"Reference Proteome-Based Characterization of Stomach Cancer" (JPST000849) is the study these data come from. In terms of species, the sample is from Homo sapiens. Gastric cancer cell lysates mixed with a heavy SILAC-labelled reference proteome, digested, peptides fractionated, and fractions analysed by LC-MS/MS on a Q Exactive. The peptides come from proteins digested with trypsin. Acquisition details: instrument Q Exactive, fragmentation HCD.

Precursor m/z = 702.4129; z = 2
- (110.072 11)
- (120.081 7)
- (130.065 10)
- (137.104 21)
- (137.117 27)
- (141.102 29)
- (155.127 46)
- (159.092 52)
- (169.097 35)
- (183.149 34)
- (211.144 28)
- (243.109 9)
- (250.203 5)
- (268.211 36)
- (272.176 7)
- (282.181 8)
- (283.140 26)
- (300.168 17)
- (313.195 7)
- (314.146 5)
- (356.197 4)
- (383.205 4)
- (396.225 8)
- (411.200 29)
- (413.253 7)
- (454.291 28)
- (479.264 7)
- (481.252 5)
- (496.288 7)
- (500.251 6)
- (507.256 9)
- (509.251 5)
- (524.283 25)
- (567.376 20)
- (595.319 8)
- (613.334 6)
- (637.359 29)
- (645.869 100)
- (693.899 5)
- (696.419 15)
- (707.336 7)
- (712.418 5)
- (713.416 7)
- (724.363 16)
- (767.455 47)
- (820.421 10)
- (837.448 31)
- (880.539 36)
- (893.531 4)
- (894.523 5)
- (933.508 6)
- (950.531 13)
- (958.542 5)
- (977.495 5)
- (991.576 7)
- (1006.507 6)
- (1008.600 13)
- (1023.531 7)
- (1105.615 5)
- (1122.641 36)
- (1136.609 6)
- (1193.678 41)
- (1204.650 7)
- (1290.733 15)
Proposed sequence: IPANQLAELWLK[Label:13C(6)15N(2)] - secure
PTMs: a heavy SILAC label on K12; Molecular formula: C60[13C]6H106N14[15N]2O17; Calculated mass: 1402.8064 Da; Mass error: +3.5 ppm; Bonds covered: 11 of 11; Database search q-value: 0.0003; Protein's organism: Homo sapiens; Observed mass: 1402.811 Da; Order not fixed by the main ion series: none
Peak annotations: y1-H2O at 137.117, internal-PA-CO at 141.102, y1 at 155.127, immonium W at 159.092, internal-PA at 169.097, a2 at 183.149, b2 at 211.144, internal-NQ at 243.109, y2-H2O at 250.203, y2 at 268.211, internal-LW-CO at 272.176, b3 at 282.181, internal-PAN at 283.140, internal-LW at 300.168, internal-ANQ at 314.146, b4 at 396.225, internal-PANQ at 411.200, internal-LWL at 413.253, y3 at 454.291, y8-NH3^2+ at 496.288, internal-AELW at 500.251, b5-NH3 at 507.256, b5 at 524.283, y4 at 567.376, internal-PANQLA at 595.319, y11^2+ at 645.869, prec-NH3^2+ at 693.899, y5 at 696.419, y6 at 767.455, b8-NH3 at 820.421, b8 at 837.448, y7 at 880.539, b9-NH3 at 933.508, b9 at 950.531, y8-NH3 at 991.576, y8 at 1008.600, y9-NH3 at 1105.615, y9 at 1122.641, b10 at 1136.609, y10 at 1193.678, y11 at 1290.733